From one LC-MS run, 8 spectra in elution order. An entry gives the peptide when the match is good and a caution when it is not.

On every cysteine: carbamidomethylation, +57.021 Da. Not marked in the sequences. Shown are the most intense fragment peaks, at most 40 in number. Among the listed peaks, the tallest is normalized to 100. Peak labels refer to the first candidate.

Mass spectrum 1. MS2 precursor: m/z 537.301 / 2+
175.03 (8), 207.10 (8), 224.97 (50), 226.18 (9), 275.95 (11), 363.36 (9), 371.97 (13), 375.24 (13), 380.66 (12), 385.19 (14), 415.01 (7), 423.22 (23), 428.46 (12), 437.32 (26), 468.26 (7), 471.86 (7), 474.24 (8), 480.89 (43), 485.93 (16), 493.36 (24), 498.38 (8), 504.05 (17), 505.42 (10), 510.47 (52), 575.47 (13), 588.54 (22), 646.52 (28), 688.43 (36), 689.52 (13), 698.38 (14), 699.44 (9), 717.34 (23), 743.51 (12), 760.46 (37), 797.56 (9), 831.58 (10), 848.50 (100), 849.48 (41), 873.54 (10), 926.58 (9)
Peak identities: y(1) (175.03); y(6) (760.46); y(6)++ (380.66); y(7) (873.54); y(7)++ (437.32); b(4) (385.19); y(6)-NH3 (743.51)
Proposed peptides:
1. AEIASRRDR, probability 40%
2. LEAALASKDR, probability 20%
The fragments do not clearly separate these candidates.

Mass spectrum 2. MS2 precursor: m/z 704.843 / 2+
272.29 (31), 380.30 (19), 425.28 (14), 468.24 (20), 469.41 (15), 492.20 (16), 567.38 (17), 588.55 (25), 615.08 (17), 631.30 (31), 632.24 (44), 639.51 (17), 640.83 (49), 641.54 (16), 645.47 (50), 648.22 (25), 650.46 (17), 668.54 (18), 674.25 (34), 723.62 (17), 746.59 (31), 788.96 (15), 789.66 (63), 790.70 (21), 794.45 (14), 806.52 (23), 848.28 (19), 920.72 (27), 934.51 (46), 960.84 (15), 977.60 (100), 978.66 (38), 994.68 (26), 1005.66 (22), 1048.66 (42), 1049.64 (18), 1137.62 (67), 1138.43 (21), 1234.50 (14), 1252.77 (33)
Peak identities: y(2) (272.29); y(7) (806.52); y(9) (994.68); y(12)++ (640.83); b(12) (1137.62); y(9)-NH3 (977.60); y(11)-H2O++ (588.55); y(9)-NH3 isotope (978.66); b(12) isotope (1138.43)
Proposed peptides:
1. GASQAGMTGYGRPR, probability 95%
Molecular formula: C57H93N21O19S | Protein: Transgelin (TAGLN, Q9TS87) | Protein positions: 184-197 | Order not fixed by the main ion series: G1-A2, S3-A5, G6-M7, T8-R12, P13-R14

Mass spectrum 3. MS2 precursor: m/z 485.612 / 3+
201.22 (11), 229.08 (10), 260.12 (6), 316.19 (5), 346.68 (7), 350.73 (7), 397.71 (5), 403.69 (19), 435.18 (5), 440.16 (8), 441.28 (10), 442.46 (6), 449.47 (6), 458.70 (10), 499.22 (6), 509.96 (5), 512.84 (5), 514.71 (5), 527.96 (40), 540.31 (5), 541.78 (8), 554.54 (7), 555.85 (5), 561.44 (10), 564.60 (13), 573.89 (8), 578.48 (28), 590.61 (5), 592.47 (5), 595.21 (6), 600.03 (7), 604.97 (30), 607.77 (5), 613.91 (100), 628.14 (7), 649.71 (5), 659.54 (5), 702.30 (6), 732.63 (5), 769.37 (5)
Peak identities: y(6) (659.54); y(11)++ (527.96); y(12)++ (578.48); y(13)++ (613.91); b(2) (229.08); y(13)-H2O++ (604.97); y(13)-H2O+++ (403.69); b(5)-H2O (440.16); a(2) or b(4)++ (201.22)
Proposed peptides:
1. DLATGAVPASLKPSK, probability 90%
Molecular formula: C64H111N17O21 | Protein: Microtubule associated protein 1A (MAP1A, A0A3Q1M9Z4) | Protein positions: 536-550 | Order not fixed by the main ion series: D1-L2, G5-A9, S10-K15

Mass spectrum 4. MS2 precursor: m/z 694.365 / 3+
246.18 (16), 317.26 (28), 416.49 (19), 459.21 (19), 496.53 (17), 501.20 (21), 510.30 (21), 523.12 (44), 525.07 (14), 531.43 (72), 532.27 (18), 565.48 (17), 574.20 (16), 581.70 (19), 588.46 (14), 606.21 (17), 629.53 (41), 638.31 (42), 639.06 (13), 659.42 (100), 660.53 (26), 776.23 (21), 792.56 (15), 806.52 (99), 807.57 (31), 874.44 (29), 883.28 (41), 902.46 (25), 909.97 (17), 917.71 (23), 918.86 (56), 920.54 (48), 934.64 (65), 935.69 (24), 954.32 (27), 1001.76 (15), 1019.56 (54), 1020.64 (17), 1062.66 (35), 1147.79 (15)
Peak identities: y(2) (246.18); y(3) (317.26); y(4) (416.49); y(5) (531.43); y(6) (659.42); y(7) (806.52); y(8) (934.64); y(9) (1062.66); y(10)++ (581.70); b(7) (792.56); b(8) (920.54); b(9) (1019.56); b(9)++ (510.30); b(10) (1147.79); b(10)++ (574.20); b(11)++ (638.31); b(13)++ (776.23); b(15)++ (883.28); b(16)++ (918.86); b(17)++ (954.32); b(5)-H2O (588.46); b(10)-H2O++ (565.48); b(11)-H2O++ (629.53); y(5) isotope (532.27); y(6) isotope (660.53); y(7) isotope (807.57); y(8) isotope (935.69); b(9) isotope (1020.64)
Proposed peptides:
1. ELHLLGEQVQQFQDVAAR, probability 99%
Molecular formula: C91H145N27O29 | Protein: Spectrin beta chain (SPTB, F1MKE9) | Protein positions: 1844-1861 | Order not fixed by the main ion series: E1-E7

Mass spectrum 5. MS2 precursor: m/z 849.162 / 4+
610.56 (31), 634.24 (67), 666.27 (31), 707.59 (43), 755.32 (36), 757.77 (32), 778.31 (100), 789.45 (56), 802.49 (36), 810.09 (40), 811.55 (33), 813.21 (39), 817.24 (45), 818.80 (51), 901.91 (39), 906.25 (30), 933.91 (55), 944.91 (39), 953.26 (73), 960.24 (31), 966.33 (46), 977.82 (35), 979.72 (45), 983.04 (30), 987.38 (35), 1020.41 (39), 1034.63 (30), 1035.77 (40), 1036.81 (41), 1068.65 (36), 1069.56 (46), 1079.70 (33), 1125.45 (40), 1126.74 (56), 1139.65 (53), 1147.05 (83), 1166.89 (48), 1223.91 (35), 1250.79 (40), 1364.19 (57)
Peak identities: no ion series assigned
Proposed peptides: not identified

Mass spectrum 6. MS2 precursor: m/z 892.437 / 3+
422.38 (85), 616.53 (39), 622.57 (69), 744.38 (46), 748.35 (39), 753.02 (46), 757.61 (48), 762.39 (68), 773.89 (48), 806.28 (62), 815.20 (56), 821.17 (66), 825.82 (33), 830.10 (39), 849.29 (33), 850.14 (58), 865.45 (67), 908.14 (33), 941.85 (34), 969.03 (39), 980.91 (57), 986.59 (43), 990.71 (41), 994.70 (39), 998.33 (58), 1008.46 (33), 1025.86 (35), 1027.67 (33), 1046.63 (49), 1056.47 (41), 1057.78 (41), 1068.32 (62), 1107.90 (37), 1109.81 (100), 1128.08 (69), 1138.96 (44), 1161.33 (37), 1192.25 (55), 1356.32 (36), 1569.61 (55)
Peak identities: y(3) (422.38); y(5) (622.57); y(7) (865.45); y(17)++ (980.91); b(12)++ (748.35); b(18)++ (1027.67); b(15)++ or y(15)++ (849.29)
Proposed peptides:
1. AKQQFLVYCEIDGSGNGWTVFQK, probability 90%
Molecular formula: C121H179N31O36S | Protein: Fibrinogen gamma chain (FGG, F1MGU7) | Protein positions: 198-220 | Order not fixed by the main ion series: A1-L6, V7-D12, G13-N16, G17-W18, T19-V20, F21-K23

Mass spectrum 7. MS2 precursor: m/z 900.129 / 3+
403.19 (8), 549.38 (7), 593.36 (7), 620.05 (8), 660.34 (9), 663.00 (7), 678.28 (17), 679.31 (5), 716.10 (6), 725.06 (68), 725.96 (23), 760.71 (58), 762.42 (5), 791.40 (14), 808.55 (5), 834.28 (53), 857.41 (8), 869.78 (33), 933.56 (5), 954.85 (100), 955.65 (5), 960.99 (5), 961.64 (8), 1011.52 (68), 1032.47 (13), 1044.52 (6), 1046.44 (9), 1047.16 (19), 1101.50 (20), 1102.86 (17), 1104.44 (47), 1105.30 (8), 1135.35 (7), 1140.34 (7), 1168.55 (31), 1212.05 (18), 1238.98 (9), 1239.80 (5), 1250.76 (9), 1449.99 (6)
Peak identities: y(5) (593.36); y(11) (1101.50); y(12)++ (620.05); y(14)++ (725.06); y(15)++ (760.71); y(16)++ (834.28); y(17)++ (869.78); y(19)++ (954.85); y(20)++ (1011.52); y(21)++ (1046.44); y(22)++ (1104.44); y(24)++ (1168.55); y(25)++ (1212.05); y(26)+++ (857.41); b(7) (678.28); b(8) (791.40); b(10) (961.64); b(11) (1032.47); b(13) (1250.76); b(23)++ (1135.35); y(14)-H2O++ (716.10); b(4)-H2O (403.19); b(7)-H2O (660.34); a(10) (933.56); b(7) isotope (679.31)
Proposed peptides:
1. (ac)-SFSGADALLGAFAPLHGGGSLHYALAR, probability 99%
Molecular formula: C123H184N34O35 | Protein: Neurofilament heavy polypeptide (NEFH, A0AAA9TL86) | Protein positions: 2-28 | Order not fixed by the main ion series: G4-A5, L9-G10, P14-L15, G17-H22, A24-R27

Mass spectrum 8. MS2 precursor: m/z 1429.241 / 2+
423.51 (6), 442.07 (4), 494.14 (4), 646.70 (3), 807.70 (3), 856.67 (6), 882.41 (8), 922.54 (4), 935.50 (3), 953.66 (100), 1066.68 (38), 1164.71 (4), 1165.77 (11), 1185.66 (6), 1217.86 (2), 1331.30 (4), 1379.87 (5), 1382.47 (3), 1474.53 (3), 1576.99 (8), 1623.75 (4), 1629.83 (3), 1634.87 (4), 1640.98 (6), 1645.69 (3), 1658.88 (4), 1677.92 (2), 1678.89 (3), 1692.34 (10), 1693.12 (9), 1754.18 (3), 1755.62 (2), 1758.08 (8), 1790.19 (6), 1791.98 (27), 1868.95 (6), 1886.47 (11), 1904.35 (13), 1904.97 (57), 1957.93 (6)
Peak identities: y(8) (856.67); y(9) (953.66); y(10) (1066.68); y(11) (1165.77); y(15) (1640.98); y(16) (1754.18); y(18) (1957.93); b(11) (1217.86); b(16) (1791.98); b(17) (1904.97); y(9)-H2O (935.50); y(15)-NH3 (1623.75); b(8)-H2O (882.41)
Proposed peptides:
1. ETLVQSLEGFLDCSLVLPPLDAPSEK, probability 90%
Molecular formula: C127H205N29O43S | Order not fixed by the main ion series: E1-E8, G9-F10, D12-L15, P19-K26

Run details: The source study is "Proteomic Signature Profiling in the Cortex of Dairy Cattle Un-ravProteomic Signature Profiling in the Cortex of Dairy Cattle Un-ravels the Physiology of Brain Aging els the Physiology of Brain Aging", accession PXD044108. Organism: Bos taurus. Recorded for this sample: material: brain cortex; health: healthy; treatment: aged (16-24 years). Protein digestion was performed with trypsin. The measurements used LTQ Orbitrap as the mass spectrometer and CID for fragmentation. Expect fragment mass errors of up to 0.5 m/z.